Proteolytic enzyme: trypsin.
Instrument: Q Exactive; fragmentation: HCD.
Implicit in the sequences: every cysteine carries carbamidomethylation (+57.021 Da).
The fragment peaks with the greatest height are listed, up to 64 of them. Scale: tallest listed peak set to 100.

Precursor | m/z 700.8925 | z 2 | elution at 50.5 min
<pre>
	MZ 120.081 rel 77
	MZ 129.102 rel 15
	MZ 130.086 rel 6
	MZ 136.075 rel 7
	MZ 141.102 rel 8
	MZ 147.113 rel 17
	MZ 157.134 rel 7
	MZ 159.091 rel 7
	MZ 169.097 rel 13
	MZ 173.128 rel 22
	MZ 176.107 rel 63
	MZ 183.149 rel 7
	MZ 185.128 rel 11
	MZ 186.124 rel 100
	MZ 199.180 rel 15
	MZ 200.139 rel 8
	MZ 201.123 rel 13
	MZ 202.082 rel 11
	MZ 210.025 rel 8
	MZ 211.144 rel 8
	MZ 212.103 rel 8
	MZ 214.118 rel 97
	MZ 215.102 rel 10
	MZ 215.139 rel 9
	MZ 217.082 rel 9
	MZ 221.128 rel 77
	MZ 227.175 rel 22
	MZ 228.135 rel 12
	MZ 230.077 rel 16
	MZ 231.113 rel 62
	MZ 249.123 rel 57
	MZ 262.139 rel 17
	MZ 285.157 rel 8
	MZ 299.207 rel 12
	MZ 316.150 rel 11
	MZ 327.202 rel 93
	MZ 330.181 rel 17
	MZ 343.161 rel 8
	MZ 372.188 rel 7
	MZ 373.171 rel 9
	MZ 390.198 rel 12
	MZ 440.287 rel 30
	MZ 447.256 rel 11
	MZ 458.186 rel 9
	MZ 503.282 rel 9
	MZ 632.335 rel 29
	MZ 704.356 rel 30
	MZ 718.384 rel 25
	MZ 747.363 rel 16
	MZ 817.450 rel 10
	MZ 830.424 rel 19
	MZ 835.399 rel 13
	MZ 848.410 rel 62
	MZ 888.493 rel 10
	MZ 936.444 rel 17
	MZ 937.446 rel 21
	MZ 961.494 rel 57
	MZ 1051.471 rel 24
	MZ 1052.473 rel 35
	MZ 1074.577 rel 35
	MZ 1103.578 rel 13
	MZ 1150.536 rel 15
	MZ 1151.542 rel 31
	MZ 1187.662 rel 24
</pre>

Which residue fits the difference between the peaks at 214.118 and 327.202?
The two peaks differ by 113.084; this matches leucine or isoleucine (L/I), residue mass 113.084.

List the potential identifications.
{"NVLLITDGQSNVK": "almost certain"}

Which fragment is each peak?
129.102  y1-H2O
130.086  y1-NH3
147.113  y1
186.124  a2
214.118  b2
299.207  a3
327.202  b3
440.287  b4
447.256  y4
632.335  y6
747.363  y7
848.410  y8
961.494  y9
1074.577  y10
1187.662  y11

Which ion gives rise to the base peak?
Ion a2 is the peak at m/z 186.124: the first 2 residues (NV), charge 1+, minus CO.

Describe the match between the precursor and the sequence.
The calculated m/z comes out at 700.8908, for an error of +2.4 ppm.

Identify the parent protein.
VWFA domain-containing protein (PLOB_00028839, A0ABN8NUH4), residues 83 to 95.